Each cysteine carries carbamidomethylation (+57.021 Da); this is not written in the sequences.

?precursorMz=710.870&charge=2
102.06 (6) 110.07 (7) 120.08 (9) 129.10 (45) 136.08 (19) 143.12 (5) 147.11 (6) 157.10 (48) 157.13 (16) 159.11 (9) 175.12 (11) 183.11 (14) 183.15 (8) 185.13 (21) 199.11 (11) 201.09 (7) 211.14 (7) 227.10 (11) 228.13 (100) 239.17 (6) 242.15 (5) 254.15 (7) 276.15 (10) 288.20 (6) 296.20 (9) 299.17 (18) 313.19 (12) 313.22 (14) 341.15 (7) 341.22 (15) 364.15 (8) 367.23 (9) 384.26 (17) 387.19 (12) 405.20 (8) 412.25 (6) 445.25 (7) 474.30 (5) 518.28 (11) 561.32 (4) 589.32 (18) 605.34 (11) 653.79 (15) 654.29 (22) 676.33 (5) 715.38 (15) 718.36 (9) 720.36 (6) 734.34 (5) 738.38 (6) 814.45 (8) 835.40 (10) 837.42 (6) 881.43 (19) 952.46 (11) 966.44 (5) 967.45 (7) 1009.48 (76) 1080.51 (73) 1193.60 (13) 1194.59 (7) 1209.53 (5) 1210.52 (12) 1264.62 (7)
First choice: GVALAGAYEALEEK
Confidence: confident
Mods: none | Calculated mass: 1419.7246 Da | Explained intensity: 65% | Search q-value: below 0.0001 | Protein: PNPLA domain-containing protein (BATR1942_10570, A0ABM5LYP4) | Residues: 14-27 | Observed mass: 1419.725 Da | Order taken from the database: G1-V2
Peak identities: 147.11 y1, 276.15 y2, 405.20 y3, 518.28 y4, 589.32 y5, 718.36 y6, 881.43 y7, 952.46 y8, 1009.48 y9, 1080.51 y10, 1193.60 y11, 157.10 b2, 228.13 b3, 341.22 b4, 412.25 b5, 387.19 y3-18, 129.10 a2, 313.22 a4, 384.26 a5, 157.13 internal AL-28, 185.13 internal AL, 201.09 internal EA, 242.15 internal LAG, 313.19 internal ALAG, 364.15 internal AYE, 102.06 imm. E, 136.08 imm. Y

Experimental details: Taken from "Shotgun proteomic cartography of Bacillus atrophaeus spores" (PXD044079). The specimen is from Bacillus atrophaeus ATCC 9372. Conditions of this sample: strain: ATCC 9372; material: spores; extract: SDS-PAGE single band, trypsin digest. Enzyme used for proteolysis: trypsin. MS/MS acquired on Q Exactive HF.